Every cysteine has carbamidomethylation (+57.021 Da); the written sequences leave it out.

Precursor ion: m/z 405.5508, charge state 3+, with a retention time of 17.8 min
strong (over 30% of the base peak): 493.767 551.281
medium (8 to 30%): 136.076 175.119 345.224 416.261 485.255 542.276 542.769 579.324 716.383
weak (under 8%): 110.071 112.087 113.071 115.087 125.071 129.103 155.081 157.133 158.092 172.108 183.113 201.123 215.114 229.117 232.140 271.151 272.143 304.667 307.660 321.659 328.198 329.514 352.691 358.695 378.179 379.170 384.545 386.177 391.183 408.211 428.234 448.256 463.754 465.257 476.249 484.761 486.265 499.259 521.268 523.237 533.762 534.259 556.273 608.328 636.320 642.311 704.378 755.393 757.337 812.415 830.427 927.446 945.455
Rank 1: LDGGRHYALGR (0.99)
PTMs: none | Molecular formula: C52H83N19O15 | Precursor error: -0.8 ppm | Cleavages seen: 9 of 10 | Observed mass: 1213.631 Da
What each peak is:
| m/z | ion |
|---|---|
| 175.119 | y1 |
| 232.140 | y2 |
| 345.224 | y3 |
| 416.261 | y4 |
| 579.324 | y5 |
| 716.383 | y6 |
| 358.695 | y6 2+ |
| 465.257 | y8 2+ |
| 493.767 | y9 2+ |
| 329.514 | y9 3+ |
| 551.281 | y10 2+ |
| 229.117 | b2 |
| 499.259 | b5 |
| 636.320 | b6 |
| 158.092 | y1-NH3 |
| 215.114 | y2-NH3 |
| 328.198 | y3-NH3 |
| 428.234 | y7-NH3 2+ |
| 485.255 | y9-NH3 2+ |
| 542.276 | y10-H2O 2+ |
| 542.769 | y10-NH3 2+ |
| 201.123 | a2 |
| 608.328 | a6 |
| 271.151 | int(GGR) |
| 386.177 | int(DGGR) |
| 408.211 | int(GGRH) |
| 110.071 | imm(H) |
| 112.087 | imm(R-NH3) |
| 136.076 | imm(Y) |

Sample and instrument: The sample: run type: standard. Fragmentation by HCD. Origin: chemical peptide synthesis.